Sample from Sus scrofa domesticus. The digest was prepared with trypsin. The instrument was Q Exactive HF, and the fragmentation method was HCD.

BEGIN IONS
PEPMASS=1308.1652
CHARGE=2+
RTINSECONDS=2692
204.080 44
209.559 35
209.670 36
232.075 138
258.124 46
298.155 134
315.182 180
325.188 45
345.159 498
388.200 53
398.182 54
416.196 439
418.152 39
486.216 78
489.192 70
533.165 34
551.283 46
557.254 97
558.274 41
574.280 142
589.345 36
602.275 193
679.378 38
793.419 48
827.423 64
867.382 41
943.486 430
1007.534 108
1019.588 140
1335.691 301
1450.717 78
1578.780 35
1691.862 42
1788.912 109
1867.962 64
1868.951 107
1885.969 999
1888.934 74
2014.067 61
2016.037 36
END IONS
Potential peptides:
  C(+57.02)ALAWKPPLQDGGSDIINYIVER	0.99
PTMs: carbamidomethylation on C1; Formula: C117H183N31O35S; Calculated monoisotopic mass: 2614.3214 Da; Matched intensity: 85%; Cleavages seen: 13 of 22; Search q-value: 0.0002; Order not shown by the fragments: C1-A2, G12-D15, Y19-R23
Annotation: 1885.969 = y17, 345.159 = b3, 416.196 = b4, 943.486 = y17++, 1335.691 = y12, 602.275 = b5, 315.182 = int. WK, 574.280 = a5, 1019.588 = y8, 232.075 = b2, 1788.912 = y16, 1007.534 = y18++, 1868.951 = y17-NH3, 1450.717 = y13, 827.423 = b7, 1867.962 = y17-H2O, 2014.067 = y18, 398.182 = b4-H2O, 388.200 = a4, 793.419 = y6, 551.283 = int. PPLQD, 258.124 = int. AW, 204.080 = a2, 1691.862 = y15, 679.378 = y5, 1578.780 = y14